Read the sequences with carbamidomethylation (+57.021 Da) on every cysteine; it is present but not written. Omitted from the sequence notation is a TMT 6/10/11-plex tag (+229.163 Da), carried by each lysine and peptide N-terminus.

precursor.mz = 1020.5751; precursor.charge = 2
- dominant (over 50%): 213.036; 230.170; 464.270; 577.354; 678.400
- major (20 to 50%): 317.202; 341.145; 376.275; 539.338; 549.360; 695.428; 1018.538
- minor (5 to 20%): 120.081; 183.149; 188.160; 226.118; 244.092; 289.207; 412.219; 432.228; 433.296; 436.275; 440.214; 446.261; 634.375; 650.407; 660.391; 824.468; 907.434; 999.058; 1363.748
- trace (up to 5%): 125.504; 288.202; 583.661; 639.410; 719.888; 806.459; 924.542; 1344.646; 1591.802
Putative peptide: SFLTPQDVVEGVYK (almost certain, 99%)
Error: +0.6 ppm
Bond coverage: 9 of 13
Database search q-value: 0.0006
Measured neutral mass: 2039.136 Da
Order not fixed by the main ion series: P5-D7, G11-V12
Fragment assignments: imm F (120.081), int PQ (226.118), intact tag (230.170), int QD (244.092), a1 (289.207), b1 (317.202), int PQD (341.145), y1 (376.275), a2 (436.275), int PQDV (440.214), b2-H2O (446.261), b2 (464.270), y2 (539.338), a3 (549.360), b3 (577.354), a4 (650.407), b4-H2O (660.391), b4 (678.400), y4 (695.428), y5-H2O (806.459), y5 (824.468), b7 (1018.538)

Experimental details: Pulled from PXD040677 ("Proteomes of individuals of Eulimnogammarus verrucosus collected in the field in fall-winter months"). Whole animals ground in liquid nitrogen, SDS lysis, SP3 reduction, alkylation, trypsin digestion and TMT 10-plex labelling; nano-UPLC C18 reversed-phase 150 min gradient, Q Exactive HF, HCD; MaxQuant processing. Experimental condition: organism: Eulimnogammarus verrucosus; material: whole body; setting: lake littoral, field collected. Proteins were proteolysed with trypsin. Instrument: Q Exactive HF. The peak lists were processed by MaxQuant, which moves fragments of known charge to their 1+ m/z.